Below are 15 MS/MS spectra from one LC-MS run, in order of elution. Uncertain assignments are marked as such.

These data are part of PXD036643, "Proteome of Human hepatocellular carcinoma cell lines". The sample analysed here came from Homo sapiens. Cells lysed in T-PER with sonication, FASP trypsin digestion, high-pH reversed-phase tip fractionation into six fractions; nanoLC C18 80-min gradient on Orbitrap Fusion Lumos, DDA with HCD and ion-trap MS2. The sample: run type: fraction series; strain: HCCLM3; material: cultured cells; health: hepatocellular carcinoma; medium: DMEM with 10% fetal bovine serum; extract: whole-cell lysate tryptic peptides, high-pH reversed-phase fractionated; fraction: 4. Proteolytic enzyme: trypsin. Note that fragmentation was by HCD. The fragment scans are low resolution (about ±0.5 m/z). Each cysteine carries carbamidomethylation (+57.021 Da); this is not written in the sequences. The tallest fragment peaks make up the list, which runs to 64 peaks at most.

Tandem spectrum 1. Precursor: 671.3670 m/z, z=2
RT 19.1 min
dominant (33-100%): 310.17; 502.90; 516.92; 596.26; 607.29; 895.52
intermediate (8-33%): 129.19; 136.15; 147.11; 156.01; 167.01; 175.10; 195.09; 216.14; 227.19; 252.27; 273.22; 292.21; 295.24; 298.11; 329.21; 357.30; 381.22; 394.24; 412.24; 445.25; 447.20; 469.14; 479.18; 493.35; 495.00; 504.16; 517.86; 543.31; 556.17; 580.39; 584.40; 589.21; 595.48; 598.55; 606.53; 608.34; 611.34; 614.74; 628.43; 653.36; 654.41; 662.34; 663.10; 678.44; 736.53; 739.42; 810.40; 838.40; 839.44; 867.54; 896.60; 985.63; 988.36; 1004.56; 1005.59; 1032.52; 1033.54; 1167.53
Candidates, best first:
* ISRPPTSVGHYK [99%]
Explained peaks:
* 895.52 = b9
* 516.92 = b10++
* 310.17 = y2
* 662.34 = precursor-H2O++
* 1032.52 = b10
* 357.30 = b3
* 1004.56 = a10
* 985.63 = y9
* 896.60 = b9 M+1
* 867.54 = a9
* 129.19 = y1-H2O
* 147.11 = y1
* 1033.54 = b10 M+1
* 136.15 = immonium Y
* 739.42 = b7
* 504.16 = y4
* 493.35 = y9++
* 447.20 = y3
* 329.21 = a3
* 292.21 = y2-H2O
* 838.40 = b8

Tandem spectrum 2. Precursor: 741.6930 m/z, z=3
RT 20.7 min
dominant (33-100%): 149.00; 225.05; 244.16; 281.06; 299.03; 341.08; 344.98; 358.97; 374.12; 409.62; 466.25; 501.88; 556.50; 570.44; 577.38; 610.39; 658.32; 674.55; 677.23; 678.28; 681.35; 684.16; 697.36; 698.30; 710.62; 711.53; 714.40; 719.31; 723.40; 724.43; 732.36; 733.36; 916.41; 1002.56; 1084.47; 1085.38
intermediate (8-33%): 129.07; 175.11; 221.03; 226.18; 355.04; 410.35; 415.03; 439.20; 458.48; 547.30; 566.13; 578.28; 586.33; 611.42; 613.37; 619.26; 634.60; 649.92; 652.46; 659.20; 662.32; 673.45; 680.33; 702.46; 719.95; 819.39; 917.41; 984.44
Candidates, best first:
* HSASNLHALAHPAPSPGSCSPK [99%]
Explained peaks:
* 732.36 = y7
* 1084.47 = y11
* 916.41 = y9
* 225.05 = b2
* 1002.56 = b10
* 733.36 = y7 M+1
* 1085.38 = y11 M+1
* 501.88 = b10++
* 610.39 = b6
* 466.25 = b9++
* 244.16 = y2
* 570.44 = b11++
* 819.39 = y8
* 129.07 = y1-H2O
* 917.41 = y9 M+1
* 578.28 = y5
* 619.26 = b12++
* 984.44 = b10-H2O
* 410.35 = y8++

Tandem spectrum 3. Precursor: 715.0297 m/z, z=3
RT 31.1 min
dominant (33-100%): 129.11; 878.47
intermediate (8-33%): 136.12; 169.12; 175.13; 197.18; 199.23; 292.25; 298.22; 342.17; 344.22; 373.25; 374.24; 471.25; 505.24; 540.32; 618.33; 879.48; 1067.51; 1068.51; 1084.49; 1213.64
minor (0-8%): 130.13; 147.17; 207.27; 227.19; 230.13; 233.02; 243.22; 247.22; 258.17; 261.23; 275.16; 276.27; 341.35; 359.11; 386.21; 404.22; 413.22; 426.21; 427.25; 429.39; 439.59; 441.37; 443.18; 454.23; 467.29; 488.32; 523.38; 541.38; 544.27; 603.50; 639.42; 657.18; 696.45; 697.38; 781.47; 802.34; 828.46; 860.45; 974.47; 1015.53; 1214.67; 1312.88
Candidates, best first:
* KEEEQQQHEAGVAPQPPLK [45%]
* ETQSKYEEAM[+15.9949]KEVLSVQK [15%]
Another sequence also explains some of the peaks.
Explained peaks under the best match:
* 129.11 = y1-H2O
* 878.47 = y16++
* 697.38 = b12++
* 243.22 = y2-NH3
* 781.47 = b14++
* 258.17 = b2
* 147.17 = y1
* 230.13 = a2
* 454.23 = y4
* 359.11 = a3

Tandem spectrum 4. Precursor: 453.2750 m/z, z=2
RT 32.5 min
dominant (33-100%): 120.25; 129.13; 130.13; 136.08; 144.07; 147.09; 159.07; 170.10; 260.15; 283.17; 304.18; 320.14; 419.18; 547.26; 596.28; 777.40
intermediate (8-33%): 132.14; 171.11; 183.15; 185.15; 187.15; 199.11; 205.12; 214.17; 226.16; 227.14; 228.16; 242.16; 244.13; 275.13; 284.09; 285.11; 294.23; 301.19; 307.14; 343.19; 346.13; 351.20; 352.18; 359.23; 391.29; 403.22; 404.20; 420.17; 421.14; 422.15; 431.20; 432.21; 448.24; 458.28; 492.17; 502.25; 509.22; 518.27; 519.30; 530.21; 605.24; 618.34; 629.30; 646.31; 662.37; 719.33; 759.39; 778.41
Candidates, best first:
* KYEPKLK [60%]
* KVMRMLK [10%]
Another sequence also explains some of the peaks.
Explained peaks under the best match:
* 129.13 = y1-H2O
* 147.09 = y1
* 136.08 = immonium Y
* 260.15 = y2
* 777.40 = y6
* 646.31 = b5
* 403.22 = b3-H2O
* 759.39 = b6
* 421.14 = b3
* 518.27 = b4
* 242.16 = y2-H2O
* 629.30 = b5-NH3
* 778.41 = y6 M+1
* 275.13 = b2-NH3

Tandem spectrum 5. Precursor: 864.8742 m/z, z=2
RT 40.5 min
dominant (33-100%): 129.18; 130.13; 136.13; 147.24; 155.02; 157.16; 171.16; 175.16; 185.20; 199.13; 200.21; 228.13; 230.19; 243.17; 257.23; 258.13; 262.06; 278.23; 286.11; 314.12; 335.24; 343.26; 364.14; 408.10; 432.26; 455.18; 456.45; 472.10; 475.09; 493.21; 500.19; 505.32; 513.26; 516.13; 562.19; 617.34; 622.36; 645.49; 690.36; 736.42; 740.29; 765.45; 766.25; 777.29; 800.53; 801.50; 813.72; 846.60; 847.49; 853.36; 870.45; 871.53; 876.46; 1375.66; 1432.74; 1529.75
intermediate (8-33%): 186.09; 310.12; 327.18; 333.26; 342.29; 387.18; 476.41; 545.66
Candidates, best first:
* ASGFHYNVLSCEGCK [99%]
Explained peaks:
* 364.14 = y3
* 136.13 = immonium Y
* 740.29 = y6
* 147.24 = y1
* 500.19 = b5
* 853.36 = y7
* 876.46 = b8
* 777.29 = b7
* 493.21 = y4

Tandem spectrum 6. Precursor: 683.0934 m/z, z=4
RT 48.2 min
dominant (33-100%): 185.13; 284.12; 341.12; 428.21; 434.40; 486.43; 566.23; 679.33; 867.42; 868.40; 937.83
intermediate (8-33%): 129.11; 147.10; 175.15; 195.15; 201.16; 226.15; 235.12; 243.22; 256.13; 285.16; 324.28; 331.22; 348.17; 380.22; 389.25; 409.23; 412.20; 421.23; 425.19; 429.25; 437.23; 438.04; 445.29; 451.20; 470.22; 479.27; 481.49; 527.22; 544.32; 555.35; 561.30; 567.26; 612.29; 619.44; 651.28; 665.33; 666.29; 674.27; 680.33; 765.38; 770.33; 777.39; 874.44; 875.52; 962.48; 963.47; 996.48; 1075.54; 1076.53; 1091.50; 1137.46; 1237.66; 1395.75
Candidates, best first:
* [+42.0106]-AAVGAGGSTAAPGPGAVSAGALEPGTASAAHR [90%]
Explained peaks:
* 867.42 = y9
* 284.12 = b3
* 434.40 = y9++
* 937.83 = y21++
* 868.40 = y9 M+1
* 341.12 = b4
* 185.13 = b2
* 256.13 = a3
* 996.48 = y10
* 612.29 = y6
* 770.33 = y8
* 175.15 = y1
* 1091.50 = y11-H2O
* 437.23 = y4-NH3
* 1237.66 = y13
* 619.44 = y13++ or y21-H2O+++
* 451.20 = b6-H2O
* 412.20 = b5
* 1395.75 = y15
* 555.35 = y11++

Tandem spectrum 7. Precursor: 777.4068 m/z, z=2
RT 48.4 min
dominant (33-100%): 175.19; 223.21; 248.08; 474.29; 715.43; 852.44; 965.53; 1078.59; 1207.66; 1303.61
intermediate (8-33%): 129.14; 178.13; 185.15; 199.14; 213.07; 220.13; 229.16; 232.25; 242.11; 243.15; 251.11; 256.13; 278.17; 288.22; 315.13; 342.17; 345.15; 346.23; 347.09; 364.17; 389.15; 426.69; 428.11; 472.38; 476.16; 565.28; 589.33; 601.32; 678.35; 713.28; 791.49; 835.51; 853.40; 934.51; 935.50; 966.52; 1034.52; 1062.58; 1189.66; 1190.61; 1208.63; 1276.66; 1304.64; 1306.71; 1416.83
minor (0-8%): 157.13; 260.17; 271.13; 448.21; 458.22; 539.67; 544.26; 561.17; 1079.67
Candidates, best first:
* SCVELLHNEALIR [99%]
Explained peaks:
* 852.44 = y7
* 965.53 = y8
* 248.08 = b2
* 715.43 = y6
* 1207.66 = y10
* 175.19 = y1
* 1078.59 = y9
* 474.29 = y8-H2O++
* 476.16 = b4
* 347.09 = b3
* 472.38 = y4
* 426.69 = y7++
* 1306.71 = y11
* 935.50 = b8-H2O
* 1190.61 = y10-NH3
* 853.40 = y7 M+1
* 601.32 = y5
* 589.33 = b5
* 220.13 = a2
* 1189.66 = y10-H2O
* 835.51 = y7-NH3
* 966.52 = y8 M+1
* 1208.63 = y10 M+1
* 288.22 = y2
* 271.13 = y2-NH3
* 448.21 = a4
* 1079.67 = y9 M+1
* 157.13 = y1-H2O
* 458.22 = b4-H2O
* 539.67 = y9++
* 561.17 = a5

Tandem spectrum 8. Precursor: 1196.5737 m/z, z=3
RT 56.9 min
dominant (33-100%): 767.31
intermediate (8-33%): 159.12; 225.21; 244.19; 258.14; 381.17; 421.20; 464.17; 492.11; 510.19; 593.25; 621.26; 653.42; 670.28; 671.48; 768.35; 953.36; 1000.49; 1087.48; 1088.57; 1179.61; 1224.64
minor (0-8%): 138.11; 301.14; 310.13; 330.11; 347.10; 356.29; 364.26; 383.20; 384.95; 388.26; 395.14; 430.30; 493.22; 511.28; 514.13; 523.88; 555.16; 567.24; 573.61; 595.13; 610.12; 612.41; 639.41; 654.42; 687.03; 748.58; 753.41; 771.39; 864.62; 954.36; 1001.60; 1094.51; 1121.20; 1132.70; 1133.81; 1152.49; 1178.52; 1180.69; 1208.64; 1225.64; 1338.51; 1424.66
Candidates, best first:
* [-17.0265]-QPTAEGSGSDAHSVESLTAQNLSLHSGTATPPLTSR [90%]
Explained peaks:
* 670.28 = y6
* 1087.48 = y11
* 510.19 = b5
* 492.11 = b5-H2O
* 1224.64 = y12
* 381.17 = b4
* 1088.57 = y11 M+1
* 671.48 = y6 M+1
* 244.19 = y2-H2O
* 1000.49 = y10
* 653.42 = y6-NH3
* 1424.66 = y14
* 310.13 = b3
* 753.41 = y7-H2O
* 567.24 = b6
* 511.28 = b5 M+1
* 1225.64 = y12 M+1
* 1001.60 = y10 M+1
* 771.39 = y7
* 654.42 = y6-NH3 M+1

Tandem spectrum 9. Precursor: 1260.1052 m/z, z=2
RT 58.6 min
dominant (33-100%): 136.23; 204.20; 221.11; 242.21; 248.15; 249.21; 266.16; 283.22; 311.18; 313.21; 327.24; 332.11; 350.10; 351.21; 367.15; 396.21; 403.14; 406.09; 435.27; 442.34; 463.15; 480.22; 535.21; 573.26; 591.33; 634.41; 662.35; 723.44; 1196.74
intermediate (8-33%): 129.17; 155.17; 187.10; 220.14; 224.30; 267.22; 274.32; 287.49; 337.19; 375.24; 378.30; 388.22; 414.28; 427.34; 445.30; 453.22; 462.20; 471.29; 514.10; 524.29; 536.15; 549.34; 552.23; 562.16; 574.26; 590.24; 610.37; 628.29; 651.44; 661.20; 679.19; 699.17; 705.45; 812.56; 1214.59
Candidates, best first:
* QHTLQAPGSISSVCLELYESDGK [90%]
Explained peaks:
* 350.10 = b3-NH3
* 406.09 = y4
* 266.16 = b2
* 204.20 = y2
* 535.21 = y5
* 662.35 = b6-NH3
* 367.15 = b3
* 480.22 = b4
* 248.15 = b2-H2O
* 136.23 = immonium Y
* 590.24 = b5-H2O
* 651.44 = a6
* 661.20 = b6-H2O
* 462.20 = b4-H2O
* 187.10 = y2-NH3
* 388.22 = y4-H2O
* 679.19 = b6
* 129.17 = y1-H2O

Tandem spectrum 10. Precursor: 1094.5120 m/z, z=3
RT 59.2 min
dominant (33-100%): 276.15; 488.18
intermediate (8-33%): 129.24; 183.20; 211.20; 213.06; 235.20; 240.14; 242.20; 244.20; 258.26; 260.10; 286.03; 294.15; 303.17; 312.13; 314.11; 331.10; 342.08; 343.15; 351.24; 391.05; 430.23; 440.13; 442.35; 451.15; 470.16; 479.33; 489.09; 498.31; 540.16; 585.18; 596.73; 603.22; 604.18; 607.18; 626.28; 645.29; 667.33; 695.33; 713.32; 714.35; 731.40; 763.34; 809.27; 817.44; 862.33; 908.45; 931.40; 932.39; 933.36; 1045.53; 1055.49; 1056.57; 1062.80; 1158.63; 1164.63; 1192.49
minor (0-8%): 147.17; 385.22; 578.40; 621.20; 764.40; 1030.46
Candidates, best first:
* GSDAVGAHNVFHPLTYEGGVDLNSIQDPDEK [99%]
Explained peaks:
* 488.18 = y4
* 276.15 = y2
* 1055.49 = b11
* 331.10 = b4
* 260.10 = b3
* 1192.49 = b12
* 809.27 = b9
* 603.22 = y5
* 489.09 = y4 M+1
* 596.73 = b12++
* 1056.57 = b11 M+1
* 908.45 = b10
* 731.40 = y6
* 695.33 = b8
* 1045.53 = y9 or y19++
* 391.05 = y3
* 303.17 = a4
* 1062.80 = b21++
* 713.32 = y6-H2O
* 1158.63 = y10
* 430.23 = b5
* 667.33 = a8
* 604.18 = y5 M+1
* 540.16 = b7-H2O
* 645.29 = b13++
* 931.40 = y8
* 147.17 = y1

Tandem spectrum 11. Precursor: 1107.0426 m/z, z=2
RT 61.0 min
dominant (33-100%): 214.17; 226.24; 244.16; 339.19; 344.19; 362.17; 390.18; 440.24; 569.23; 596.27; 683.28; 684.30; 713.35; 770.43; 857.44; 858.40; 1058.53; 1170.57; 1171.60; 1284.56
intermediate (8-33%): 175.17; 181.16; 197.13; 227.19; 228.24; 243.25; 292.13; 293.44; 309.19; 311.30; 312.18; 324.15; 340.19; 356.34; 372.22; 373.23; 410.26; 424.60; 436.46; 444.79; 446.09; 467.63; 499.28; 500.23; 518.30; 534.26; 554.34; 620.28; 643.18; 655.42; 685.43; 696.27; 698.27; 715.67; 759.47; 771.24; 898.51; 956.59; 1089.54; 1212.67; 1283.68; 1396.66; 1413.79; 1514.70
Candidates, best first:
* CSNPQITEILTVSGPPEGGTR [90%]
Explained peaks:
* 857.44 = y9
* 1170.57 = y12
* 390.18 = y4
* 858.40 = y9 M+1
* 683.28 = b6-NH3
* 713.35 = y7
* 362.17 = b3
* 770.43 = y8
* 569.23 = b5-H2O
* 344.19 = b3-H2O
* 175.17 = y1
* 373.23 = y4-NH3
* 372.22 = y4-H2O
* 696.27 = y7-NH3
* 771.24 = y8 M+1
* 1283.68 = y13
* 956.59 = y10

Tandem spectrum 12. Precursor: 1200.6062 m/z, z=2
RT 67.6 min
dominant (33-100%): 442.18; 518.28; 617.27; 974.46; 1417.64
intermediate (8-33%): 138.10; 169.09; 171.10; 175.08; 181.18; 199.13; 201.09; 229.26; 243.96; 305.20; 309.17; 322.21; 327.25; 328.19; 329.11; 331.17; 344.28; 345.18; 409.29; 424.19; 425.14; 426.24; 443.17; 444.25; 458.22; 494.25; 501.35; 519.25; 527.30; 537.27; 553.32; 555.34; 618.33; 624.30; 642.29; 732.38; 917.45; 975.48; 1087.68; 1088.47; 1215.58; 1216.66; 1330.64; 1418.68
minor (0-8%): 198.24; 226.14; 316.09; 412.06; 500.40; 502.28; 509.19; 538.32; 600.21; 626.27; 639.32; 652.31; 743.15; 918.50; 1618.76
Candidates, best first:
* VEPTQDISISDQLGGQDVPVFR [99%]
Explained peaks:
* 617.27 = y5
* 518.28 = y4
* 1417.64 = y13
* 974.46 = y9
* 1418.68 = y13 M+1
* 1215.58 = y11
* 519.25 = y4 M+1
* 618.33 = y5 M+1
* 1330.64 = y12
* 527.30 = a5
* 1216.66 = y11 M+1
* 975.48 = y9 M+1
* 175.08 = y1
* 555.34 = b5
* 917.45 = y8
* 201.09 = a2
* 1087.68 = y10
* 322.21 = y2
* 732.38 = y6
* 642.29 = a6
* 537.27 = b5-H2O
* 229.26 = b2
* 305.20 = y2-NH3
* 409.29 = b4-H2O
* 652.31 = b6-H2O
* 918.50 = y8 M+1
* 500.40 = y4-H2O

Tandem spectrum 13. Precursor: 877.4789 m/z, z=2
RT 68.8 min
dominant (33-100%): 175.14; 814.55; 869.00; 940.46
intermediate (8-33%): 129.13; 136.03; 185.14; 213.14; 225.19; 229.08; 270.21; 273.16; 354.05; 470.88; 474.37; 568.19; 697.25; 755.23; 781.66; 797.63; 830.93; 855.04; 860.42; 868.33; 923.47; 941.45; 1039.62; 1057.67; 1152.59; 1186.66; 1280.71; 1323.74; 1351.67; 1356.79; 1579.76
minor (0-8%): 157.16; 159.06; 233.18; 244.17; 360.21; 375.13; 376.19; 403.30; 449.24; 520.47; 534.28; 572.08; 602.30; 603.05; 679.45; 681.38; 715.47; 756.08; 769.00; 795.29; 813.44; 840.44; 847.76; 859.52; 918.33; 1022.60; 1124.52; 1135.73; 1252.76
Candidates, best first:
* RLQGLEQDVLQAIDR [99%]
Explained peaks:
* 175.14 = y1
* 940.46 = b8
* 814.55 = y7
* 1039.62 = b9
* 568.19 = b5
* 1356.79 = y12
* 697.25 = b6
* 1152.59 = b10
* 273.16 = y2-NH3
* 1186.66 = y10
* 923.47 = b8-NH3
* 129.13 = a1
* 1280.71 = b11
* 470.88 = b8++
* 1057.67 = y9
* 1351.67 = b12
* 1323.74 = a12
* 1579.76 = b14
* 941.45 = b8 M+1
* 474.37 = y4
* 868.33 = precursor-H2O++
* 270.21 = b2
* 1022.60 = b9-NH3
* 157.16 = y1-H2O
* 602.30 = y5
* 715.47 = y6
* 403.30 = y3
* 1135.73 = b10-NH3
* 679.45 = b6-H2O
* 1252.76 = a11

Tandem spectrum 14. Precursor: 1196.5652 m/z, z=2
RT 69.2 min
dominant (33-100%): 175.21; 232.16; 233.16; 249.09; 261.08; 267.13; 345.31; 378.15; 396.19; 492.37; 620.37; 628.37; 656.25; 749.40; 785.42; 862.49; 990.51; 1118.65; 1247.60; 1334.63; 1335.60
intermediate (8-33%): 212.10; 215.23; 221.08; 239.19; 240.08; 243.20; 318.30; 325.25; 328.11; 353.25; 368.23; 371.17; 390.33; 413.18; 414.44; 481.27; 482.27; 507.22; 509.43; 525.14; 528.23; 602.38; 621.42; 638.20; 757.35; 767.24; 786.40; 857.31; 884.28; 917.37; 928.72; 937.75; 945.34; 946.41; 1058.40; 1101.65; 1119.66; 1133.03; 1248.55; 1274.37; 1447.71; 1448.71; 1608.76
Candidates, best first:
* FLEEHECLSEQQLEQFLGR [99%]
Explained peaks:
* 1334.63 = y11
* 233.16 = a2
* 1118.65 = y9
* 785.42 = b6
* 620.37 = y5
* 628.37 = a5
* 1335.60 = y11 M+1
* 656.25 = b5
* 261.08 = b2
* 492.37 = y4
* 232.16 = y2
* 345.31 = y3
* 862.49 = y7
* 749.40 = y6
* 175.21 = y1
* 990.51 = y8
* 1247.60 = y10
* 243.20 = b2-H2O
* 1447.71 = y12
* 1119.66 = y9 M+1
* 1448.71 = y12 M+1
* 390.33 = b3
* 786.40 = b6 M+1
* 945.34 = b7
* 1058.40 = b8
* 1101.65 = y9-NH3
* 215.23 = y2-NH3
* 621.42 = y5 M+1
* 638.20 = b5-H2O
* 937.75 = y15++
* 602.38 = y5-H2O
* 917.37 = a7
* 1274.37 = b10
* 757.35 = a6
* 767.24 = b6-H2O
* 328.11 = y3-NH3
* 1248.55 = y10 M+1
* 946.41 = b7 M+1

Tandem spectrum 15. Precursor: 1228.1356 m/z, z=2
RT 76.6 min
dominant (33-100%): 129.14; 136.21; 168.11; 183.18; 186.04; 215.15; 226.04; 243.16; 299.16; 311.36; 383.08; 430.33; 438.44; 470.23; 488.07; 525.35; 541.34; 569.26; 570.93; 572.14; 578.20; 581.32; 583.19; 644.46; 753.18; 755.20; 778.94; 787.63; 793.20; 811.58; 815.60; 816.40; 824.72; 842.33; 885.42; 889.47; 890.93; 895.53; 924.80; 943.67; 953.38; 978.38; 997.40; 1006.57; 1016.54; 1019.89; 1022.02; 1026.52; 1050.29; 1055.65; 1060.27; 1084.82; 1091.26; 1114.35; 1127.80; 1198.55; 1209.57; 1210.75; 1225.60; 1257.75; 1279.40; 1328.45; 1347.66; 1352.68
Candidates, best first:
* ELLLGQLFLTEQEVSGEHLDGK [90%]
Explained peaks:
* 243.16 = b2
* 129.14 = y1-H2O
* 569.26 = y5
* 215.15 = a2
* 842.33 = y8
* 1257.75 = b11
* 755.20 = y7
* 1198.55 = y11
* 186.04 = y2-H2O